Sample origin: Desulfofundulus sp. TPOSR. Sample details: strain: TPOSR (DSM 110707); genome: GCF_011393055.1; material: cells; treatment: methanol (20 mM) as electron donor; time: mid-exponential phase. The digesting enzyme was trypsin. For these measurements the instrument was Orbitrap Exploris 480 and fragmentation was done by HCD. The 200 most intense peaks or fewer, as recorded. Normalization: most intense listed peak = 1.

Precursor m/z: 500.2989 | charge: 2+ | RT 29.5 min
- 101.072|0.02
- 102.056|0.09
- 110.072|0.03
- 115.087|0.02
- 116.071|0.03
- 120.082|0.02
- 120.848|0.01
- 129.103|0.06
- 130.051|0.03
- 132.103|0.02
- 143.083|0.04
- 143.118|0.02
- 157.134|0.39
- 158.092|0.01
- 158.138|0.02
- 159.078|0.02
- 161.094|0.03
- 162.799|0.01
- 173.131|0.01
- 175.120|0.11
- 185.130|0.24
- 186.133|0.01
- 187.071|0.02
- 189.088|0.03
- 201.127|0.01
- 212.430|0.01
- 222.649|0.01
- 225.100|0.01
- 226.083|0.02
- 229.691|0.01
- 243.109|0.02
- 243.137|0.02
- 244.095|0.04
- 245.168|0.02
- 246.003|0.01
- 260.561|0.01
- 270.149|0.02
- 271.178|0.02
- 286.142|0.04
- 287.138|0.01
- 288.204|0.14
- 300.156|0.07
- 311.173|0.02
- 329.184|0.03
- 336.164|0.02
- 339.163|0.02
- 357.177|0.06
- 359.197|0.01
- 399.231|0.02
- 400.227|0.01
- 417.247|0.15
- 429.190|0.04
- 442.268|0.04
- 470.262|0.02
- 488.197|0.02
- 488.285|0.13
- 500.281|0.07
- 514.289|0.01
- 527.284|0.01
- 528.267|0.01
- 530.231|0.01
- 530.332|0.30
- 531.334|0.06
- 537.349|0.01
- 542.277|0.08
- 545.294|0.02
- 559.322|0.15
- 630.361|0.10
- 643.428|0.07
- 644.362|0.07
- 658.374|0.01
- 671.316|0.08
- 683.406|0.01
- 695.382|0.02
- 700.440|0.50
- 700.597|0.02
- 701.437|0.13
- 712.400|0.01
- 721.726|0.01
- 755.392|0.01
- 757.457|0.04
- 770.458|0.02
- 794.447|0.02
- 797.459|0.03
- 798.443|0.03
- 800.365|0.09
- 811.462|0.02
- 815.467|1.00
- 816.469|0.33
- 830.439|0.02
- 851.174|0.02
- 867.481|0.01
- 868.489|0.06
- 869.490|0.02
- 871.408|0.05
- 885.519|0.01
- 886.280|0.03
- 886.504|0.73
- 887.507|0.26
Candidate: IADGLIELR - 99%
Mods: none; Formula: C44H78N12O14; Explained intensity: 71%; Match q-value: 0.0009; From protein: Pyruvate kinase (SAMN02745219_02798, A0A1M6K6L6); Protein positions: 123-131; Measured neutral mass: 998.583 Da; Specificity: one end was not made by the enzyme
Labelled peaks:
m/z 175.120: y1 +R
m/z 288.204: y2 +L
m/z 417.247: y3 +E
m/z 530.332: y4 +I
m/z 700.440: y6 +GL
m/z 815.467: y7 +D
m/z 886.504: y8 +A
m/z 185.130: b2 +IA
m/z 300.156: b3 +D
m/z 357.177: b4 +G
m/z 470.262: b5 +L
m/z 158.092: y1-17
m/z 271.178: y2-17
m/z 683.406: y6-17
m/z 797.459: y7-18
m/z 798.443: y7-17
m/z 868.489: y8-18
m/z 157.134: a2
m/z 329.184: a4
m/z 442.268: a5
m/z 159.078: AD-28 internal
m/z 187.071: AD internal
m/z 243.137: IE internal
m/z 244.095: ADG internal
m/z 286.142: DGL internal
m/z 102.056: imm. E
m/z 158.138: a2+i
m/z 186.133: b2+i
m/z 531.334: y4+i
m/z 701.437: y6+i
m/z 816.469: y7+i
m/z 869.490: y8-18+i
m/z 887.507: y8+i